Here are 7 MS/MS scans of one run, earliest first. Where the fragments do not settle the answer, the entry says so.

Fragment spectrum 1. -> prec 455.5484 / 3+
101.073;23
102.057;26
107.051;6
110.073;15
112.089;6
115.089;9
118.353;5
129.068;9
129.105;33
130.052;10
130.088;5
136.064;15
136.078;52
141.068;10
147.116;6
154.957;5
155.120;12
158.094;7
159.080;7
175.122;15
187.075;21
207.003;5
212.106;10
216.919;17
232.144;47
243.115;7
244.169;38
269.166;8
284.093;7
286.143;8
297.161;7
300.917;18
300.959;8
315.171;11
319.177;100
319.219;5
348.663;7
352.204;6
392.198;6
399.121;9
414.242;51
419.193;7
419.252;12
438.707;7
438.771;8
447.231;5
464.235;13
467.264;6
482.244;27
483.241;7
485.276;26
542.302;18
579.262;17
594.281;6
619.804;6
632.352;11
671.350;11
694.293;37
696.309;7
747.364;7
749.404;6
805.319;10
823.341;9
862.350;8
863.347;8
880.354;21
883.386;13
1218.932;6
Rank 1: KADVAGEDD(-18.01)YSGR (85%)
PTMs: dehydration on D9 | Calculated mass: 1363.6004 Da
Peak annotations: 101.073: internal-AG-28, 102.057: imm E, 112.089: imm R-17, 129.068: internal-AG, 136.078: imm Y, 158.094: y_1-17, 159.080: internal-AD-28, 175.122: y_1, 187.075: internal-AD, 232.144: y_2, 286.143: internal-ADV, 297.161: b_3-18, 315.171: b_3, 319.177: y_3, 399.121: internal-GEDD(-18.01), 414.242: b_4, 464.235: y_4-18, 467.264: b_5-18, 482.244: y_4, 485.276: b_5, 542.302: b_6, 579.262: y_5, 671.350: b_7, 694.293: y_6, 805.319: y_7-18, 823.341: y_7, 862.350: y_8-18, 863.347: y_8-18 isotope, 880.354: y_8, 883.386: b_9

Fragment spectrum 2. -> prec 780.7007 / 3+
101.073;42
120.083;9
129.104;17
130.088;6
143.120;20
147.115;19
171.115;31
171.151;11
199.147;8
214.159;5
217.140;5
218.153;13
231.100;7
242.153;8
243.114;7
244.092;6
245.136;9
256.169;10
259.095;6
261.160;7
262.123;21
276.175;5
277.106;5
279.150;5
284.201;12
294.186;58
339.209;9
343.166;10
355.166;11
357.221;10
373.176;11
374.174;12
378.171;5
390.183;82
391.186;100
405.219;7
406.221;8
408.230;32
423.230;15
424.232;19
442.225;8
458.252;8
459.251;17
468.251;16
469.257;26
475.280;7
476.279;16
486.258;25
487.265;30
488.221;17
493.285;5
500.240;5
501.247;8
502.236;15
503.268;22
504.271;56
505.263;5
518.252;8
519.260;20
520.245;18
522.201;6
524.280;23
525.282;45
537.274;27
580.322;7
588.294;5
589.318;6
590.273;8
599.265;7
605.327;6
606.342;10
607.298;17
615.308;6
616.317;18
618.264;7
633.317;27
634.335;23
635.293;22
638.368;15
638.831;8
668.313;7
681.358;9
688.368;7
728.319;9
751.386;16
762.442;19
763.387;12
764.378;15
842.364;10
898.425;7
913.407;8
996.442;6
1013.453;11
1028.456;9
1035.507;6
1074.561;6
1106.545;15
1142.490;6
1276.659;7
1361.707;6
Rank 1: AVIPKDEEENAEDM(+15.99)GNSFQAK via the M+2 peak (80%); else AVIPKDEEEN(+0.98)AEDM(+15.99)GNSFQAK via the M+1 peak (10%)
The extra dalton could be deamidation or an isotope peak.
Peak annotations (first sequence): 101.073: imm Q, 120.083: imm F, 129.104: y_1-18, 130.088: y_1-17, 143.120: a_2, 147.115: y_1, 171.115: b_2, 218.153: y_2, 284.201: b_3, 493.285: y_4, 580.322: y_5, 751.386: y_7, 898.425: y_8, 1013.453: y_9, 1142.490: y_10

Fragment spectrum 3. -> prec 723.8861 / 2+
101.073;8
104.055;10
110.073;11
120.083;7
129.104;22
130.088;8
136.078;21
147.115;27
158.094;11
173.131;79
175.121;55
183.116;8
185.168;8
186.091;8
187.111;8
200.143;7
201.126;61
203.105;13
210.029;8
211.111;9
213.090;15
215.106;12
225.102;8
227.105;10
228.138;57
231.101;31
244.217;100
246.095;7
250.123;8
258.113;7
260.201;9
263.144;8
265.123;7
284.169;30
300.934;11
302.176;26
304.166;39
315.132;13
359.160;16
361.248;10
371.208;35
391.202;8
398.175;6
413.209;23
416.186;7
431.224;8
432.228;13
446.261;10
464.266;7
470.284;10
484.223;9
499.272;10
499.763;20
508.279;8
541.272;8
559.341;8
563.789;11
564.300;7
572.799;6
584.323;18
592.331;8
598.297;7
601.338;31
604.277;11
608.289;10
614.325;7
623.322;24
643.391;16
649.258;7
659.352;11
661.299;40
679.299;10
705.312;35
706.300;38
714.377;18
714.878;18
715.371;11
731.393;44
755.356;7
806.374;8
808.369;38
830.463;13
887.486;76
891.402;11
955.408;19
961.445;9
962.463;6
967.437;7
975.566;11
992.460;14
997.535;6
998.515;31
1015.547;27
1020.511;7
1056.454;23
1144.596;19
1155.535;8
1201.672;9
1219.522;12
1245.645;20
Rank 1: SLTEQGVFNVSHK via the M+1 peak (99%)
PTMs: none | Calculated mass: 1444.7310 Da
Peak annotations: 101.073: imm Q, 110.073: imm H, 120.083: imm F, 129.104: y_1-18, 130.088: y_1-17, 147.115: y_1, 173.131: a_2, 183.116: b_2-18, 201.126: b_2, 302.176: b_3, 315.132: internal-EQG, 359.160: internal-TEQ, 371.208: y_3, 413.209: b_4-18, 416.186: internal-TEQG, 431.224: b_4, 432.228: internal-QGVF, 499.272: y_9-18(2+), 499.763: y_9-17(2+), 508.279: y_9(2+), 541.272: b_5-18, 563.789: y_10-18(2+), 572.799: y_10(2+), 584.323: y_5, 598.297: b_6-18, 623.322: y_11(2+), 714.377: prec-18(2+), 714.878: prec-18(2+) isotope, 715.371: b_7, 731.393: y_6, 830.463: y_7, 887.486: y_8, 997.535: y_9-18, 998.515: y_9-17, 1015.547: y_9, 1144.596: y_10, 1245.645: y_11

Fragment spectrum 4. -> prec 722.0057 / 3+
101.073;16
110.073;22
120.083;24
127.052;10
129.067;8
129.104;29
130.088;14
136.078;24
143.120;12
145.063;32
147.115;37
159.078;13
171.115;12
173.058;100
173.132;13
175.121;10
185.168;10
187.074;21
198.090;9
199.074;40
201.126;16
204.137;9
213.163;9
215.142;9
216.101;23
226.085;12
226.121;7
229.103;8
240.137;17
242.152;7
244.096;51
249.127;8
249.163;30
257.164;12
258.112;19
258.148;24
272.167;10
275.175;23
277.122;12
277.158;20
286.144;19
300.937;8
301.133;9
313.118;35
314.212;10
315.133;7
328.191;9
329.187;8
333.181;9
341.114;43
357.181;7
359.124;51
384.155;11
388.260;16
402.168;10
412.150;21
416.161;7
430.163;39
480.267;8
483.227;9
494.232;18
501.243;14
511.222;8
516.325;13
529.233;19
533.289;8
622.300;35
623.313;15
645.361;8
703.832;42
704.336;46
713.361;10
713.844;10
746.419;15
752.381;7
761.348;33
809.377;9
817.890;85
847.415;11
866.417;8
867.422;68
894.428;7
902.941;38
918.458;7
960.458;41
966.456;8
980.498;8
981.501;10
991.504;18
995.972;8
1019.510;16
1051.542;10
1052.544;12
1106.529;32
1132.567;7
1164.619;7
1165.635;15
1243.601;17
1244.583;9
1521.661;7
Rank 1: N(+0.98)GADAVIDYHDNMTEQLQK via the M+1 peak (90%)
PTMs: deamidation on N1 | Calculated mass: 2161.9586 Da
Peak annotations: 101.073: imm Q, 110.073: imm H, 129.067: internal-GA, 129.104: y_1-18, 130.088: y_1-17, 136.078: imm Y, 143.120: internal-AV-28, 145.063: a_2, 147.115: y_1, 159.078: internal-AD-28, 171.115: internal-AV, 173.058: b_2, 185.168: internal-VI-28, 187.074: internal-AD, 213.163: internal-VI, 216.101: a_3, 226.085: b_3-18, 242.152: internal-QL, 244.096: b_3, 257.164: y_2-18, 258.112: internal-EQ, 258.148: y_2-17, 275.175: y_2, 286.144: internal-DAV, 301.133: internal-YH, 315.133: internal-GADA, 328.191: internal-VID, 341.114: b_4-18, 357.181: internal-ADAV, 359.124: b_4, 388.260: y_3, 402.168: a_5, 412.150: b_5-18, 416.161: internal-DYH, 430.163: b_5, 511.222: b_6-18, 516.325: y_4, 529.233: b_6, 622.300: y_10(2+), 645.361: y_5, 703.832: y_11(2+), 704.336: y_11(2+) isotope, 746.419: y_6, 761.348: y_12(2+), 809.377: y_13-17(2+), 817.890: y_13(2+), 867.422: y_14(2+), 894.428: y_15-17(2+), 902.941: y_15(2+), 960.458: y_16(2+), 991.504: y_8, 995.972: y_17(2+), 1106.529: y_9, 1243.601: y_10

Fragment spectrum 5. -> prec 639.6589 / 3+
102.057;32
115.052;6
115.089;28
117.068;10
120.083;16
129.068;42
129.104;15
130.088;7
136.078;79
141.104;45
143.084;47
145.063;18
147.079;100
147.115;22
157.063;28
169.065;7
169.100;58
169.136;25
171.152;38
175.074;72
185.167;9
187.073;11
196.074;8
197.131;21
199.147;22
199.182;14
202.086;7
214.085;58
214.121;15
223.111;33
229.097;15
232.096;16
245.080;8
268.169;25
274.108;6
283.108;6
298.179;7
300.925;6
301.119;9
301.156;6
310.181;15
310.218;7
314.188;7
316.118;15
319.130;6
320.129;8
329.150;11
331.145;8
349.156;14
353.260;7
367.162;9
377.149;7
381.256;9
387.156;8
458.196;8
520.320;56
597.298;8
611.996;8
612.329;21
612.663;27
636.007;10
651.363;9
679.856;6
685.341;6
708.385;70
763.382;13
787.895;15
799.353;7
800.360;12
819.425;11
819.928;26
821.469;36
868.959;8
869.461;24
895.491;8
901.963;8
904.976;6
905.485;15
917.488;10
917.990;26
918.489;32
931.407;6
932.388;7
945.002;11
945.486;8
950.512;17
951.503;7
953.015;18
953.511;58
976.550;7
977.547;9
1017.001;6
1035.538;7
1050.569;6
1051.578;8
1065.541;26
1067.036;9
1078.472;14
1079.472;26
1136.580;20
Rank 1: GGNISEGYDKPIMIYMK via the M+1 peak (80%)
Peak annotations: 102.057: imm E, 115.052: b_2, 129.104: y_1-18, 130.088: y_1-17, 136.078: imm Y, 147.115: y_1, 229.097: b_3, 679.856: y_11(2+), 787.895: y_13(2+), 895.491: y_7

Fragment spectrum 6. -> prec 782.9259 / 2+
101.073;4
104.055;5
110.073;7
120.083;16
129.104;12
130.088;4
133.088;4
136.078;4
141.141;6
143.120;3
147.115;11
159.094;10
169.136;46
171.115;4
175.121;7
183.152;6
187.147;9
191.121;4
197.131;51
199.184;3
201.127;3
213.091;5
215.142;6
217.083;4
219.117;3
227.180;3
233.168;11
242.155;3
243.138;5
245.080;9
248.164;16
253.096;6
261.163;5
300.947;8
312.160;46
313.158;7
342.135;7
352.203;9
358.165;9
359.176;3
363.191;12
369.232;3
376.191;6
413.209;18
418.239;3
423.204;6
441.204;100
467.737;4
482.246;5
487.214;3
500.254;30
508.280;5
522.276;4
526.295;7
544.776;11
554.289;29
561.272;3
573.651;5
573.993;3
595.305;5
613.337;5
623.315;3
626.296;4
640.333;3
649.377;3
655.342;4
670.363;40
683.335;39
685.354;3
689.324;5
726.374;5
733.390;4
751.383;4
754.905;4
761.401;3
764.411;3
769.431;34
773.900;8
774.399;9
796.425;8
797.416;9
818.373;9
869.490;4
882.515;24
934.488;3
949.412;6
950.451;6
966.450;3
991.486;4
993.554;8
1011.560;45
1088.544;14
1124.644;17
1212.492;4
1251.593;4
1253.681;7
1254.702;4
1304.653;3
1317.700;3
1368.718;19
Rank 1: (+26.02)-VADEIEIVGIHDTK (90%)
PTMs: an acetaldehyde adduct on the N-terminus | Calculated mass: 1563.8144 Da
Peak annotations: 110.073: imm H, 129.104: y_1-18, 130.088: y_1-17, 143.120: internal-GI-28, 147.115: y_1, 169.136: a_2, 171.115: internal-GI, 197.131: b_2, 215.142: internal-EI-28, 217.083: internal-DT, 243.138: internal-EI, 245.080: internal-DE, 248.164: y_2, 253.096: internal-HD, 312.160: b_3, 358.165: internal-DEI, 363.191: y_3, 413.209: a_4, 423.204: internal-GIHD, 441.204: b_4, 482.246: y_4-18, 487.214: internal-DEIE, 500.254: y_4, 526.295: a_5, 554.289: b_5, 613.337: y_5, 655.342: a_6, 670.363: y_6, 683.335: b_6, 769.431: y_7, 796.425: b_7, 882.515: y_8, 993.554: y_9-18, 1011.560: y_9, 1124.644: y_10, 1253.681: y_11, 1368.718: y_12

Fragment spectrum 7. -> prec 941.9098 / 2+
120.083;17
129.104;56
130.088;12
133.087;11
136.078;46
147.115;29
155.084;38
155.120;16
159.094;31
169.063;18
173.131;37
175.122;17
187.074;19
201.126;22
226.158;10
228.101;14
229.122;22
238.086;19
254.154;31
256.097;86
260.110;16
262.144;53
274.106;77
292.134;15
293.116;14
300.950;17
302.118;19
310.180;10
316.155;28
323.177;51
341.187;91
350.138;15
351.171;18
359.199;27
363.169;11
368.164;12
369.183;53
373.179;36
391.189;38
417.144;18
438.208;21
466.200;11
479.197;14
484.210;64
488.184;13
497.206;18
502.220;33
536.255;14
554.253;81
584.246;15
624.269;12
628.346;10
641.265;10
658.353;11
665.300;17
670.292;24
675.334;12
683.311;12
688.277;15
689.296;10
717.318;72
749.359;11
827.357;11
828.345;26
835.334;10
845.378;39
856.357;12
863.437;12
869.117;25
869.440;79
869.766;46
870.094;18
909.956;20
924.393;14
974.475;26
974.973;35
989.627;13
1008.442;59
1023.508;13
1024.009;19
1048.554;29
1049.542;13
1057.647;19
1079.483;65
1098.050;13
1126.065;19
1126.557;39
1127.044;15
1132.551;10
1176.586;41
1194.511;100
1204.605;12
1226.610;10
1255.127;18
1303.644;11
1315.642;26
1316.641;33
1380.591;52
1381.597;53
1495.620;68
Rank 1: EGSIDWDAYQYYEDK via the M+1 peak (99%)
PTMs: none | Calculated mass: 1880.7741 Da
Peak annotations: 129.104: y_1-18, 130.088: y_1-17, 136.078: imm Y, 147.115: y_1, 159.094: imm W, 169.063: b_2-18, 173.131: internal-SI-28, 187.074: b_2, 201.126: internal-SI, 229.122: internal-ID, 256.097: b_3-18, 262.144: y_2, 274.106: b_3, 292.134: internal-YQ, 293.116: internal-YE, 302.118: internal-DW, 316.155: internal-SID, 350.138: internal-DAY, 363.169: internal-AYQ, 369.183: b_4-18, 373.179: y_3-18, 391.189: y_3, 417.144: internal-DWD, 484.210: b_5-18, 488.184: internal-DWDA, 502.220: b_5, 554.253: y_4, 584.246: internal-QYYE, 670.292: b_6-18, 717.318: y_5, 828.345: y_6-17, 845.378: y_6, 856.357: b_8-18, 1008.442: y_7, 1079.483: y_8, 1194.511: y_9, 1380.591: y_10, 1381.597: y_10 isotope, 1495.620: y_11

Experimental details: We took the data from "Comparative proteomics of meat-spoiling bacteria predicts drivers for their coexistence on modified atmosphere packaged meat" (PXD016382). Experimental condition: material: bacterial cells; medium: meat simulation medium; time: exponential growth phase. The protein sample was treated with trypsin for digestion. Mass spectrometer Q Exactive HF-X, fragmentation HCD.